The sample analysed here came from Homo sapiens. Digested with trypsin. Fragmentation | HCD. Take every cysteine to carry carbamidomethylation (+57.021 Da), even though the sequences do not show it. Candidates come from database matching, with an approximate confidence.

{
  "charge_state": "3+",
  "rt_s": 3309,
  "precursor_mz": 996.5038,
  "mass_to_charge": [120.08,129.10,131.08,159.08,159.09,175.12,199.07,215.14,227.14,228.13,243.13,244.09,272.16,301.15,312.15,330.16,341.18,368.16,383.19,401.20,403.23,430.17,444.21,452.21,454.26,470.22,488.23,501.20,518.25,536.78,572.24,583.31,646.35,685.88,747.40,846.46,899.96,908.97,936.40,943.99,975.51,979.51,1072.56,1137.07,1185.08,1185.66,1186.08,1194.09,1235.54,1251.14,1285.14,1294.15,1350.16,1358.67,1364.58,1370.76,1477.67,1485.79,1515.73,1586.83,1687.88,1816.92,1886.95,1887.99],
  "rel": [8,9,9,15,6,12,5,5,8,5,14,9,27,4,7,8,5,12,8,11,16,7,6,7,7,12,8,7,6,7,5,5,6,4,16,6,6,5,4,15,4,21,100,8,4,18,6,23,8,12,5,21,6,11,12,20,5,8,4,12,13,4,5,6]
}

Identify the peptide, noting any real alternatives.
SALQ[Deamidated]SINEWAAQTTDGKLPEVTKDVER [high]

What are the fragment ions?
y1 +R 175.12
y3 +VE 403.23
y4 +D 518.25
y5 +K 646.35
y6 +T 747.40
y7 +V 846.46
y8 +E 975.51
y9 +P 1072.56
y9++ 536.78
y12 +GKL 1370.76
y12++ 685.88
y13 +D 1485.79
y14 +T 1586.83
y15 +T 1687.88
y17++ +AQ 943.99
y18++ +A 979.51
y20++ +EW 1137.07
y21++ +N 1194.09
y23++ +SI 1294.15
y24++ +Q[Deamidated] 1358.67
b2 +SA 159.08
b3 +L 272.16
b4 +Q[Deamidated] 401.20
b5 +S 488.23
y16-NH3++ 899.96
y21-H2O++ 1185.08
y23-H2O++ 1285.14
y24-NH3++ 1350.16
b4-H2O 383.19
b5-H2O 470.22
b6-H2O 583.31
a2 131.08
internal LQ[Deamidated]-CO 215.14
internal IN 228.13
internal LQ[Deamidated] 243.13
internal NE 244.09
internal AQT 301.15
internal LQ[Deamidated]S-H2O 312.15
internal LQ[Deamidated]S 330.16
internal NEW 430.17
internal Q[Deamidated]SIN 444.21
internal NEWA 501.20
imm. W 159.09

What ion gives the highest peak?
mz=1072.56; ion=y9; description=the last 9 residues (PEVTKDVER), charge 1+

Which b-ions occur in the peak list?
b2, b3, b4 and b5.

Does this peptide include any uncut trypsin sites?
2, namely after K17 and K23.